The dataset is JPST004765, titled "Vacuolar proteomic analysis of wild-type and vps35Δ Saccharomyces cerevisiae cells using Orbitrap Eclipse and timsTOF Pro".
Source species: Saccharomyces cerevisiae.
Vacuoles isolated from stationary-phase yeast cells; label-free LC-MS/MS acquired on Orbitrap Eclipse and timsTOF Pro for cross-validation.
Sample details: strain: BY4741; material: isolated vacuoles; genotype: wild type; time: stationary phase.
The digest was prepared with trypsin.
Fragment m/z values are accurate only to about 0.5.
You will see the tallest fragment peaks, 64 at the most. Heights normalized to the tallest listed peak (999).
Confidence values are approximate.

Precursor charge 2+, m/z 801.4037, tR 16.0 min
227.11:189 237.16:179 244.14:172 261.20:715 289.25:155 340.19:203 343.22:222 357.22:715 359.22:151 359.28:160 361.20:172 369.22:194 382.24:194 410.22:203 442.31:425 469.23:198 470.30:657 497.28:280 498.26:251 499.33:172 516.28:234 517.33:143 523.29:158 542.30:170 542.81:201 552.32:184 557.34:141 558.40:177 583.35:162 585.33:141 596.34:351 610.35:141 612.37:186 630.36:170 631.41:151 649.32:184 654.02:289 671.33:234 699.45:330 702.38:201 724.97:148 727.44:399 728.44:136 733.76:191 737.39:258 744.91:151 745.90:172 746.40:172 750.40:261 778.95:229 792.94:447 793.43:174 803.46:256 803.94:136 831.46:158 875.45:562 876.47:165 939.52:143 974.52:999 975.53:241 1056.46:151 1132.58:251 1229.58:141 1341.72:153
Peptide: LQDISAVEDEIQNK (prob. 99%)
Error: -1.0 ppm; Matched intensity: 44%; Bond coverage: 9 of 13; Neutral mass: 1600.793 Da; Order taken from the database: Q2-D3, E10-Q12, N13-K14
Marked peaks: 974.52 [y8], 261.20 [y2], 357.22 [b3], 470.30 [b4], 875.45 [y7], 442.31 [a4], 727.44 [b7], 699.45 [a7], 1132.58 [y10], 975.53 [y8 13C], 340.19 [b3-NH3], 244.14 [y2-NH3], 746.40 [y6], 876.47 [y7 13C], 523.29 [y9^2+], 1341.72 [b12], 631.41 [y5], 744.91 [y13^2+], 557.34 [b5], 610.35 [b6-H2O]